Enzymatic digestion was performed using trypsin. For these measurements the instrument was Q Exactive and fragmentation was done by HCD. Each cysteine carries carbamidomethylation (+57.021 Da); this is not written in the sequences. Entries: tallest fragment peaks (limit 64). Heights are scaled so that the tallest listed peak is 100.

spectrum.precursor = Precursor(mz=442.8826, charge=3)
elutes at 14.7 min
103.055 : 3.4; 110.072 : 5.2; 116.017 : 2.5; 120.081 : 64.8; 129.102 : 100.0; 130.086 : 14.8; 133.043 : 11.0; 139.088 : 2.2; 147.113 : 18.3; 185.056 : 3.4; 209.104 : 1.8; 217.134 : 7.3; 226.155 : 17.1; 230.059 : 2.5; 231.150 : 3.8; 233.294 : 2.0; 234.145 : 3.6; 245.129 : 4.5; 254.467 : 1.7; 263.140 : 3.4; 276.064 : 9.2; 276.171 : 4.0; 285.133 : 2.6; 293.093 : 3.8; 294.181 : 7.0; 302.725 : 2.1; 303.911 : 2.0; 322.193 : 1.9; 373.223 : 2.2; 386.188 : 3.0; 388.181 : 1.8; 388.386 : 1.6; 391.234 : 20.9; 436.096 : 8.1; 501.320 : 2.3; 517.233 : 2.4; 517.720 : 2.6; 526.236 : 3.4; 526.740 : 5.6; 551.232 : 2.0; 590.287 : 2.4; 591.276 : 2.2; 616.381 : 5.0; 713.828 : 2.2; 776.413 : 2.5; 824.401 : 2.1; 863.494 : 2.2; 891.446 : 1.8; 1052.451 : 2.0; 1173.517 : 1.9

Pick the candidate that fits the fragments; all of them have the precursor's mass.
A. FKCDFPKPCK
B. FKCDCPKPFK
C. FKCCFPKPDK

Select B (FKCDCPKPFK).

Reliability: confident
Ion assignments:
| m/z | ion |
|---|---|
| 120.081 | imm. F |
| 129.102 | y(1)-H2O |
| 130.086 | y(1)-NH3 |
| 133.043 | imm. C(cam) |
| 147.113 | y(1) |
| 276.171 | b(2) |
| 294.181 | y(2) |
| 373.223 | y(3)-H2O |
| 386.188 | internal CPK |
| 391.234 | y(3) |
| 436.096 | internal CDC |
| 501.320 | y(4)-H2O |
| 517.233 | b(8)^2+ |
| 517.720 | y(8)-NH3^2+ |
| 526.236 | y(8)^2+ |
| 551.232 | b(4) |
| 590.287 | y(9)^2+ |
| 616.381 | y(5) |
| 776.413 | y(6) |
| 891.446 | y(7) |